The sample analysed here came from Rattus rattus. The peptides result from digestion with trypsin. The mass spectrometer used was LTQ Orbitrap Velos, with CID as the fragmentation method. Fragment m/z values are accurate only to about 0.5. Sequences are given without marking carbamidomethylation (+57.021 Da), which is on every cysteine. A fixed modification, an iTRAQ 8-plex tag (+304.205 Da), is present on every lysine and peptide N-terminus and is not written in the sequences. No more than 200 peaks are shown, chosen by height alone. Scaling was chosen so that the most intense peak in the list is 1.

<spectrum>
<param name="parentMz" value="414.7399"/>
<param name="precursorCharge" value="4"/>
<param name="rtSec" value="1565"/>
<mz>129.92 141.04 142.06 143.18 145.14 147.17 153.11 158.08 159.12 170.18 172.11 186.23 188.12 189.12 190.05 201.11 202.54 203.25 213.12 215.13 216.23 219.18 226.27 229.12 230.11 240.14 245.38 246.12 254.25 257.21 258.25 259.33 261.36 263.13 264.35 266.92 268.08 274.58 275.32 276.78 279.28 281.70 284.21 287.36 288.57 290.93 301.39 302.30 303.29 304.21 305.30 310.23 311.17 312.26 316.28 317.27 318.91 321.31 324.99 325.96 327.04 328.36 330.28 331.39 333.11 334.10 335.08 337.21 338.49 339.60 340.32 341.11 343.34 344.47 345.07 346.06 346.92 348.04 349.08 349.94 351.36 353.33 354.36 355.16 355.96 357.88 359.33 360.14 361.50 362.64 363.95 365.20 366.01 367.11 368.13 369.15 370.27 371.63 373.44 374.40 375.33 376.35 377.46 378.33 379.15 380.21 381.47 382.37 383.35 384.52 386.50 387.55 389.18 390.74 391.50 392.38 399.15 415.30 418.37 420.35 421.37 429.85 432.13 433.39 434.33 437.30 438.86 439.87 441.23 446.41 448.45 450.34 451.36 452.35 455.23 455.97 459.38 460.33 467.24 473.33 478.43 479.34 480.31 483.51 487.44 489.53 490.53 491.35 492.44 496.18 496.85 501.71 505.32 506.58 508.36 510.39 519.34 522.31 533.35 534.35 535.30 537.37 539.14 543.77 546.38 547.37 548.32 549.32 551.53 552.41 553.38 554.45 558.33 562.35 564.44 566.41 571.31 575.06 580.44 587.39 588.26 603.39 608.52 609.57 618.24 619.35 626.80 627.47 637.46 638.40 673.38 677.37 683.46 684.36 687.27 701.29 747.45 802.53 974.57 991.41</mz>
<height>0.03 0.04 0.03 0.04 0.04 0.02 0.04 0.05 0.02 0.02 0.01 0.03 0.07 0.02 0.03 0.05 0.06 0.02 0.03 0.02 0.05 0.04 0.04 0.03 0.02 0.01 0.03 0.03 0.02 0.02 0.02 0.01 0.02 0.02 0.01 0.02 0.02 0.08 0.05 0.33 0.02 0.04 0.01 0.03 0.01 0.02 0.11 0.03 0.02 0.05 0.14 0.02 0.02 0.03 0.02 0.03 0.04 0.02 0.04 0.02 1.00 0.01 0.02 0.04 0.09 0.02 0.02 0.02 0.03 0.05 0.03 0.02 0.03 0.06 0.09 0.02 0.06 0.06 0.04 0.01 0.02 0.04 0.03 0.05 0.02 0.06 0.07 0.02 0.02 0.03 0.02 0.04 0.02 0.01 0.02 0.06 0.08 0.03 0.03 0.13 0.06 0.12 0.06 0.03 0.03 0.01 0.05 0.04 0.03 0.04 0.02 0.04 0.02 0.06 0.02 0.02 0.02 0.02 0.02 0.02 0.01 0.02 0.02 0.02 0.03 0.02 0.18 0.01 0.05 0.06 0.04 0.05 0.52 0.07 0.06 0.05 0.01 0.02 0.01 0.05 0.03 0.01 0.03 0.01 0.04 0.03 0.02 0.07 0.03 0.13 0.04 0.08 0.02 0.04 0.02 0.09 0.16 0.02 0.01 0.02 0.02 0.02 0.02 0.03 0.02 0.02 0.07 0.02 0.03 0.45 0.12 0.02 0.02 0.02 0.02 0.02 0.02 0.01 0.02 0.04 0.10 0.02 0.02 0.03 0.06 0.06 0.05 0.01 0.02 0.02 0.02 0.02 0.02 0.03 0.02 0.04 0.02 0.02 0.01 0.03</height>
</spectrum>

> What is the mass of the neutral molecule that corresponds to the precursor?
1654.930 Da, calculated as (m/z − 1.00728) × 4.

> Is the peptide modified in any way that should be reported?
No modification to report.

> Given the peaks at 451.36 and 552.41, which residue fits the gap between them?
The spacing comes out at 101.05. That corresponds to threonine (T), residue mass 101.05.

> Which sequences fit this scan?
VSQQEDITK, 99%

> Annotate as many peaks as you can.
451.36 y1
552.41 y2
276.78 y2^2+
438.86 b5^2+
519.34 y6^2+
374.40 b4^2+
496.18 b6^2+
376.35 a1
553.38 y2 isotope
510.39 y6-H2O^2+
333.11 y3^2+
452.35 y1 isotope
491.35 b2
619.35 b3
492.44 b2 isotope

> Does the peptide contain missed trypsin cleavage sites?
No, none.

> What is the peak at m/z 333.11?
m/z 333.11 is due to y3^2+, that is, the last 3 residues (ITK), charge 2+.

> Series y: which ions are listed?
y1, y2, y3 and y6.

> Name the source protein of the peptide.
Inositol monophosphatase 1 (Impa1, P97697, Rattus norvegicus), residues 148 to 156.